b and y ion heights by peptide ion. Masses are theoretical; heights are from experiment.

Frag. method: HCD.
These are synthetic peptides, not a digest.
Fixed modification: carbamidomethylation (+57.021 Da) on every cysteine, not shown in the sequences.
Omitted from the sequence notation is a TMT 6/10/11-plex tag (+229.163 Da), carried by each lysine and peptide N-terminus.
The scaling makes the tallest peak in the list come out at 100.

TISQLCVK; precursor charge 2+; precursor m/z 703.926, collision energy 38
[376.276,100] y1,
[331.218,99] b1,
[635.375,75] y3,
[659.393,59] b4,
[444.302,52] b2,
[963.549,49] y6,
[748.459,44] y4,
[475.344,41] y2,
[531.334,38] b3,
[772.477,36] b5,
[932.507,34] b6,
[1076.634,24] y7,
[876.517,18] y5,
[1031.576,17] b7

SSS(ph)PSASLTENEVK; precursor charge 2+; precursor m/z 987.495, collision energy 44
[376.276,100] y1,
[317.202,93] b1,
[475.344,45] y2,
[404.234,43] b2,
[718.430,18] y4,
[604.387,13] y3,
[948.520,7] y6,
[847.472,6] y5,
[1148.636,3] y8

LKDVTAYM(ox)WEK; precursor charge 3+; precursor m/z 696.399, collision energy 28
[408.273,100] b3++,
[691.398,77] y3,
[625.381,74] b7++,
[698.899,66] b8++,
[543.850,58] b6++,
[505.318,34] y2,
[457.807,32] b4++,
[508.331,32] b5++,
[376.276,30] y1,
[838.433,11] y4,
[419.720,10] y4++,
[791.939,9] b9++,
[856.460,9] b10++,
[501.252,6] y5++,
[1086.692,6] b6,
[1001.496,5] y5,
[1272.650,5] y8,
[343.254,4] b1,
[1072.533,4] y6,
[1173.581,4] y7,
[346.202,3] y3++,
[350.760,3] b2++,
[815.539,3] b3,
[872.971,3] y10++,
[914.608,3] b4,
[1015.655,3] b5,
[1249.756,3] b7

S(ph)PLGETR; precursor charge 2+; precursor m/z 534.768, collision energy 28
[276.167,100] y2,
[397.169,86] b1,
[672.367,82] y6,
[793.369,36] b5,
[175.119,15] y1,
[462.231,12] y4,
[607.305,12] b3,
[664.327,4] b4,
[405.209,3] y3,
[575.315,2] y5,
[894.417,1] b6

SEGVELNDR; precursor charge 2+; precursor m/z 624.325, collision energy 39
[175.119,100] y1,
[731.377,31] b5,
[602.335,21] b4,
[517.273,19] y4,
[503.266,17] b3,
[446.245,13] b2,
[1073.531,13] b8,
[317.202,12] b1,
[802.405,10] y7,
[290.146,6] y2,
[844.461,6] b6,
[931.448,4] y8,
[404.189,3] y3,
[646.315,3] y5,
[958.504,3] b7,
[745.384,1] y6

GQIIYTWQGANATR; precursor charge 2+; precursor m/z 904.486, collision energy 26
[641.418,100] b4,
[528.334,95] b3,
[1167.554,84] y10,
[415.250,74] b2,
[1280.638,65] y11,
[804.482,55] b5,
[1004.491,50] y9,
[175.119,37] y1,
[1393.722,31] y12,
[589.305,28] y6,
[287.192,25] b1,
[1219.667,24] b8,
[717.364,17] y7,
[1091.609,13] b7,
[1521.781,13] y13,
[1347.726,10] b10,
[1633.854,10] b13,
[461.247,9] y4,
[276.167,8] y2,
[347.204,7] y3,
[1461.769,7] b11,
[1532.806,7] b12,
[532.284,6] y5

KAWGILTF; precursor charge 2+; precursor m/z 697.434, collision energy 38
[451.287,100] b4++,
[507.829,90] b5++,
[564.371,39] b6++,
[267.134,18] y2,
[901.566,11] b4,
[166.086,10] y1,
[614.895,9] b7++,
[587.428,7] b1,
[1014.650,7] b5,
[658.465,5] b2,
[844.545,3] b3,
[1127.734,2] b6

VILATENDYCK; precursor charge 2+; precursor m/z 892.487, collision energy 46
[329.239,100] b1,
[442.323,49] b2,
[555.407,24] b3,
[376.276,12] y1,
[626.444,9] b4,
[536.306,8] y2,
[699.370,7] y3,
[727.492,2] b5,
[814.397,2] y4,
[1085.604,1] b8

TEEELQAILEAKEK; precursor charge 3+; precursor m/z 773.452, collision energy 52
[718.346,100] b4,
[589.303,57] b3,
[460.260,47] b2,
[331.218,32] b1,
[376.276,29] y1,
[831.430,28] b5,
[959.488,21] b6,
[505.318,16] y2,
[1030.525,9] b7,
[862.576,3] y3,
[933.613,3] y4,
[467.310,2] y4++,
[1062.656,2] y5,
[1143.609,2] b8

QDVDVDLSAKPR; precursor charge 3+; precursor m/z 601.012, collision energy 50
[473.256,100] b2,
[687.351,83] b4,
[272.172,36] y2,
[358.229,35] b1,
[175.119,33] y1,
[901.446,22] b6,
[572.324,17] b3,
[900.583,12] y6,
[450.795,11] y6++,
[629.430,11] y3,
[787.499,9] y5,
[615.356,6] y9++,
[700.467,6] y4,
[786.419,6] b5,
[1015.610,5] y7,
[394.253,3] y5++,
[1114.678,3] y8,
[1014.531,2] b7,
[1229.705,2] y9,
[315.218,1] y3++,
[350.737,1] y4++

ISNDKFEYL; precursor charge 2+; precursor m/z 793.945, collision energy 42
[659.356,100] b4,
[343.254,66] b1,
[646.866,38] b7++,
[430.286,28] b2,
[928.534,25] y5,
[582.345,20] b6++,
[508.811,19] b5++,
[544.329,18] b3,
[1244.636,15] y8,
[728.398,7] b8++,
[1043.561,5] y6,
[295.165,4] y2,
[1157.604,4] y7,
[132.102,3] y1

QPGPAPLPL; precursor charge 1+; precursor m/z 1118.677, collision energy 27
[761.456,100] y8,
[890.530,30] b7,
[680.393,23] b5,
[358.229,20] b1,
[229.155,6] y2,
[439.292,6] y4,
[512.303,6] b3,
[607.381,5] y6,
[455.282,2] b2,
[987.582,2] b8,
[609.356,1] b4,
[664.403,1] y7,
[777.446,1] b6

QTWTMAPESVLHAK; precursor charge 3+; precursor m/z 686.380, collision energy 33
[447.313,100] y2,
[584.372,99] y3,
[376.276,65] y1,
[292.690,62] y3++,
[948.481,57] b6,
[697.456,36] y4,
[555.329,23] y8++,
[877.444,23] b5,
[746.403,19] b4,
[349.232,18] y4++,
[442.282,12] y6++,
[1109.652,10] y8,
[358.229,9] b1,
[645.356,9] b3,
[656.368,7] y10++,
[459.276,6] b2,
[1473.761,6] b11,
[796.524,5] y5,
[805.914,5] b12++,
[841.432,5] b13++,
[1261.608,5] b9,
[398.766,4] y5++,
[883.556,4] y6,
[1174.576,4] b8,
[590.848,3] y9++,
[1012.599,3] y7,
[1360.677,3] b10